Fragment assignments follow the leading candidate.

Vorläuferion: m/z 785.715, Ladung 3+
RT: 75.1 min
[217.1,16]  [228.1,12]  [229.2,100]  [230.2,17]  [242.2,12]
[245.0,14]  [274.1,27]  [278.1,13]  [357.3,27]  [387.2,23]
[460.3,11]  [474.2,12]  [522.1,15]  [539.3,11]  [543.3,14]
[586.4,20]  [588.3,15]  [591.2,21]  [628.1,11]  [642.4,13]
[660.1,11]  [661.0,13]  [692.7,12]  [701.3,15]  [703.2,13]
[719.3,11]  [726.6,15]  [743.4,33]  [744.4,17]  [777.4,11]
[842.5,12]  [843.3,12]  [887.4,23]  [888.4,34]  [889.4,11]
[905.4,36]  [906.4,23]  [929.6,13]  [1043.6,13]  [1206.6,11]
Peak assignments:
m/z 229.2: y2
m/z 357.3: y3
m/z 642.4: y6
m/z 743.4: y7
m/z 842.5: y8
m/z 929.6: y9
m/z 1043.6: y10
m/z 1206.6: y11
m/z 228.1: b2
m/z 719.3: b6
m/z 905.4: b7
m/z 701.3: b6-H2O
m/z 887.4: b7-H2O
m/z 888.4: b7-NH3
m/z 744.4: y7 isotope
m/z 889.4: b7-NH3 isotope
m/z 906.4: b7 isotope
Best candidate: VQNM[+15.9949]ETWPFYNSVTGDIKPL
Certainty: firm, 99%
Calculated mass: 2354.1253 Da
Matched intensity: 54%
Bond coverage: 11 of 19
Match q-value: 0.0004

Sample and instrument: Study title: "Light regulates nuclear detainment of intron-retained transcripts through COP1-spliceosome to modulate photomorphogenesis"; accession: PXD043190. The biological source of the sample is Arabidopsis thaliana. Experimental condition: genotype: DCS6 overexpression (YFP tag); treatment: immunoprecipitation bait DCS6 (YFP tag). Digestion enzyme: trypsin. Fragmentation was carried out by HCD, with Orbitrap Fusion as the instrument. MS2 resolution: low (0.5 m/z tolerance).